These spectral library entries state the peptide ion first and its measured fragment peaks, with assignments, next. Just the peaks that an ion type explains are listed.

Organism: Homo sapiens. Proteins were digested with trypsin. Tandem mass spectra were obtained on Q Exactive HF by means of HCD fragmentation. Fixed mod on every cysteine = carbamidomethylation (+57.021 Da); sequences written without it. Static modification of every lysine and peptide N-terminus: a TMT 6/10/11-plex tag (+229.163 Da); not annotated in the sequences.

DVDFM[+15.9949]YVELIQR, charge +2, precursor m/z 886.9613
mz 112.087 intensity 5 <Imm-R-17>
mz 120.081 intensity 36 <Imm-F>
mz 136.076 intensity 63 <Imm-Y>
mz 158.092 intensity 9 <y1-17>
mz 175.119 intensity 44 <y1>
mz 230.170 intensity 100 <cleaved tag>
mz 286.151 intensity 15 <y2-17>
mz 303.177 intensity 5 <y2>
mz 345.197 intensity 51 <b1>
mz 416.272 intensity 12 <a2>
mz 444.265 intensity 11 <b2>
mz 529.346 intensity 17 <y4>
mz 559.293 intensity 57 <b3>
mz 678.366 intensity 28 <a4>
mz 706.361 intensity 21 <b4>
mz 757.457 intensity 5 <y6>
mz 789.398 intensity 25 <b5-64>
mz 853.396 intensity 7 <b5>
mz 854.959 intensity 18 <parent-64^2>
mz 855.460 intensity 24 <parent-64^2 isotope>
mz 920.518 intensity 8 <y7>
mz 952.462 intensity 17 <b6-64>
mz 1003.557 intensity 9 <y8-64>
mz 1051.527 intensity 6 <b7-64>
mz 1150.626 intensity 22 <y9-64>
mz 1180.571 intensity 15 <b8-64>
mz 1265.651 intensity 5 <y10-64>
mz 1266.657 intensity 8 <y10-64 isotope>
mz 1364.722 intensity 10 <y11-64>
Confidence in the match: very high